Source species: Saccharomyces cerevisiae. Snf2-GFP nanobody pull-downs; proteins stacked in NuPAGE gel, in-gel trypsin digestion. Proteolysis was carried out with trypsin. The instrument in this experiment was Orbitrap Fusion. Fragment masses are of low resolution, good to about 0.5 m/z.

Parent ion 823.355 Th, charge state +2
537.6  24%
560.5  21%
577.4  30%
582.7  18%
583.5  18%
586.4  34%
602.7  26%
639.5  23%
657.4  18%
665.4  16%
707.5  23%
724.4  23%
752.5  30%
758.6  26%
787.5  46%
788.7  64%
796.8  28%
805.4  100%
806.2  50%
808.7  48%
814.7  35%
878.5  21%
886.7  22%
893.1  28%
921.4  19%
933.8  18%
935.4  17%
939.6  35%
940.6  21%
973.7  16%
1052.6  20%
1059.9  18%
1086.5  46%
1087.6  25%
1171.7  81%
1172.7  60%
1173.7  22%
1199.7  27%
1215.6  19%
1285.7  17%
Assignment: N[Deamidated]SDLEFNTFWDEK (prob. 0.70)
Neutral mass: 1644.695 Da
Peaks accounted for: 1086.5 y8 | 814.7 precursor-H2O++ | 939.6 y7 | 577.4 y4 | 1087.6 y8 isotope | 724.4 y5 | 940.6 y7 isotope | 1052.6 b9-NH3 | 1215.6 y9